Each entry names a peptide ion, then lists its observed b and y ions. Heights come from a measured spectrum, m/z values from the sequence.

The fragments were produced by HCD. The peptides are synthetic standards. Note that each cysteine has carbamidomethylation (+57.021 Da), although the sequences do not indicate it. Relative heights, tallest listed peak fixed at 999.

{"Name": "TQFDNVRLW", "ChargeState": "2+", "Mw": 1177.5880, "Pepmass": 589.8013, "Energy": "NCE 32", "data": [[205.10, 80, "y1"], [230.11, 350, "b2"], [318.18, 30, "y2"], [377.18, 10, "b3"], [474.28, 110, "y3"], [573.35, 60, "y4"], [687.39, 220, "y5"], [802.42, 300, "y6"], [861.42, 30, "b7"], [949.49, 999, "y7"], [1077.55, 20, "y8"]]}

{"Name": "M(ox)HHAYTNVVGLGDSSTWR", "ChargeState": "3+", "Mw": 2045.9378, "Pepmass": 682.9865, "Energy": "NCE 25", "data": [[175.12, 34, "y1"], [285.10, 23, "b2"], [361.20, 23, "y2"], [379.16, 11, "b6^2"], [436.18, 632, "b7^2"], [461.22, 46, "y8^2"], [462.25, 23, "y3"], [485.71, 999, "b8^2"], [489.74, 46, "y9^2"], [493.20, 11, "b4"], [535.25, 207, "b9^2"], [539.27, 80, "y10^2"], [549.28, 69, "y4"], [563.76, 528, "b10^2"], [620.30, 103, "b11^2"], [636.31, 184, "y5"], [648.81, 34, "b12^2"], [656.26, 46, "b5"], [751.34, 195, "y6"], [808.36, 838, "y7"], [871.35, 241, "b7"], [921.44, 149, "y8"], [970.42, 344, "b8"], [978.46, 930, "y9"], [1069.49, 80, "b9"], [1077.53, 218, "y10"], [1126.51, 138, "b10"]]}

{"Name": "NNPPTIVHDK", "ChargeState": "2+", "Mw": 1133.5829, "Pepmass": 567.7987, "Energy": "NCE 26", "data": [[229.09, 250, "b2"], [262.14, 20, "y2"], [326.15, 40, "b3"], [399.20, 30, "y3"], [405.23, 30, "y7^2"], [453.76, 999, "y8^2"], [498.27, 30, "y4"], [510.78, 40, "y9^2"], [712.40, 20, "y6"], [809.45, 170, "y7"], [906.50, 519, "y8"]]}

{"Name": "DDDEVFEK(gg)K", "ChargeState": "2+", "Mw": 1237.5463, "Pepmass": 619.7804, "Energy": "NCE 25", "data": [[147.11, 80, "y1"], [231.06, 160, "b2"], [346.09, 270, "b3"], [389.25, 170, "y2"], [475.13, 509, "b4"], [504.75, 110, "y7^2"], [518.29, 220, "y3"], [562.27, 50, "y8^2"], [574.20, 230, "b5"], [665.36, 999, "y4"], [721.27, 50, "b6"], [764.43, 440, "y5"], [850.31, 20, "b7"], [893.47, 130, "y6"], [1008.50, 120, "y7"], [1092.45, 30, "b8"]]}

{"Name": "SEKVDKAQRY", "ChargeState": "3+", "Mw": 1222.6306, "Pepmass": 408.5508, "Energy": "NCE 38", "data": [[182.08, 80, "y1"], [217.08, 170, "b2"], [333.19, 150, "y5^2"], [338.18, 170, "y2"], [390.70, 170, "y6^2"], [440.24, 70, "y7^2"], [444.25, 80, "b4"], [466.24, 509, "y3"], [504.29, 90, "y8^2"], [537.28, 999, "y4"], [559.27, 50, "b5"], [665.37, 519, "y5"], [780.40, 579, "y6"], [879.47, 270, "y7"]]}

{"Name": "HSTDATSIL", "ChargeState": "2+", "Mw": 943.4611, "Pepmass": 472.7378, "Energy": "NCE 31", "data": [[132.10, 999, "y1"], [225.10, 446, "b2"], [245.19, 285, "y2"], [441.17, 392, "b4"], [512.21, 749, "b5"], [613.26, 214, "b6"], [700.29, 910, "b7"], [813.37, 178, "b8"]]}

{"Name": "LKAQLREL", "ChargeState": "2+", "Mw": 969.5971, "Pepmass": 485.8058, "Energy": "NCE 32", "data": [[242.19, 80, "b2"], [313.22, 20, "b3"], [417.25, 40, "y3"], [420.26, 10, "b7^2"], [429.26, 300, "y7^2"], [530.33, 60, "y4"], [658.39, 170, "y5"], [729.43, 999, "y6"], [857.52, 80, "y7"]]}

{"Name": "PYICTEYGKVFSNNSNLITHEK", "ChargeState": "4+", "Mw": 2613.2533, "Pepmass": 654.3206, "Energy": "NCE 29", "data": [[147.11, 259, "y1"], [207.11, 111, "y3^2"], [261.12, 740, "b2"], [276.16, 148, "y2"], [370.72, 74, "y6^2"], [374.21, 259, "b3"], [413.21, 370, "y3"], [427.74, 74, "y7^2"], [471.26, 111, "y8^2"], [514.26, 999, "y4"], [534.24, 185, "b4"], [585.30, 74, "y10^2"], [606.29, 148, "b10^2"], [627.35, 962, "y5"], [628.82, 37, "y11^2"], [635.29, 111, "b5"], [679.83, 111, "b11^2"], [702.35, 148, "y12^2"], [723.34, 74, "b12^2"], [740.43, 555, "y6"], [751.88, 111, "y13^2"], [764.33, 296, "b6"], [780.36, 259, "b13^2"], [785.39, 185, "y20^3"], [823.39, 74, "b21^3"], [839.74, 74, "y21^3"], [844.44, 148, "y15^2"], [854.47, 481, "y7"], [880.90, 148, "b15^2"], [925.97, 111, "y16^2"], [927.39, 148, "b7"], [937.92, 148, "b16^2"], [941.51, 148, "y8"], [984.41, 74, "b8"], [990.49, 74, "y17^2"], [994.46, 74, "b17^2"], [1041.02, 74, "y18^2"], [1112.51, 185, "b9"], [1121.03, 111, "y19^2"]]}

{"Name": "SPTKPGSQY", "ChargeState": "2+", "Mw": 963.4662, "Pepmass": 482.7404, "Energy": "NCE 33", "data": [[182.08, 450, "y1"], [185.09, 450, "b2"], [286.14, 100, "b3"], [310.14, 40, "y2"], [340.17, 60, "y6^2"], [392.20, 30, "b8^2"], [397.17, 30, "y3"], [414.23, 100, "b4"], [439.22, 529, "y8^2"], [551.25, 999, "y5"], [568.31, 60, "b6"], [655.34, 120, "b7"], [679.34, 270, "y6"], [780.39, 519, "y7"], [783.40, 170, "b8"], [877.44, 50, "y8"]]}

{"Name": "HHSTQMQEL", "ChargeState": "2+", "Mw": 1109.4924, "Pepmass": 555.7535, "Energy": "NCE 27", "data": [[132.10, 300, "y1"], [261.14, 170, "y2"], [275.13, 340, "b2"], [296.14, 370, "b5^2"], [361.66, 270, "b6^2"], [362.16, 110, "b3"], [389.20, 100, "y3"], [425.68, 799, "b7^2"], [463.20, 70, "b4"], [490.21, 789, "b8^2"], [520.24, 40, "y4"], [591.26, 799, "b5"], [722.30, 899, "b6"], [850.36, 999, "b7"], [979.41, 340, "b8"]]}

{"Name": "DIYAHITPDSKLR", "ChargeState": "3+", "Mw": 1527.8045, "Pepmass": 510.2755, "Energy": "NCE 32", "data": [[175.12, 152, "y1"], [208.65, 43, "y3^2"], [229.12, 282, "b2"], [252.17, 630, "y4^2"], [288.20, 239, "y2"], [358.21, 391, "y6^2"], [392.18, 65, "b3"], [408.73, 87, "y7^2"], [416.30, 87, "y3"], [503.33, 391, "y4"], [533.80, 739, "y9^2"], [569.32, 326, "y10^2"], [600.28, 174, "b5"], [618.36, 195, "y5"], [650.85, 999, "y11^2"], [713.36, 130, "b6"], [715.41, 825, "y6"], [814.41, 130, "b7"], [816.46, 803, "y7"], [929.54, 434, "y8"], [1026.49, 65, "b9"], [1066.60, 43, "y9"]]}

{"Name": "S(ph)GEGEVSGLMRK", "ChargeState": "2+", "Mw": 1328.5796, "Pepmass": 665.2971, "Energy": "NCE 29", "data": [[147.11, 50, "y1"], [225.03, 60, "b2"], [303.21, 70, "y2"], [354.07, 190, "b3"], [395.73, 70, "y7^2"], [411.09, 60, "b4"], [434.25, 100, "y3"], [460.26, 40, "y8^2"], [488.77, 460, "y9^2"], [540.13, 60, "b5"], [547.34, 30, "y4"], [553.29, 140, "y10^2"], [581.80, 220, "y11^2"], [604.36, 310, "y5"], [691.39, 999, "y6"], [790.46, 699, "y7"], [919.50, 170, "y8"], [976.52, 749, "y9"]]}

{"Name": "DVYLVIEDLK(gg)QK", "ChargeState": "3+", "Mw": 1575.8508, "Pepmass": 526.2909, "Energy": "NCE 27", "data": [[147.11, 100, "y1"], [215.10, 999, "b2"], [275.17, 110, "y2"], [315.70, 40, "y4^2"], [378.17, 300, "b3"], [437.74, 30, "y6^2"], [491.25, 200, "b4"], [494.28, 290, "y7^2"], [517.31, 300, "y3"], [543.81, 350, "y8^2"], [590.32, 180, "b5"], [600.35, 260, "y9^2"], [630.39, 140, "y4"], [703.40, 40, "b6"], [745.42, 490, "y5"], [874.46, 939, "y6"], [987.55, 879, "y7"], [1086.62, 480, "y8"]]}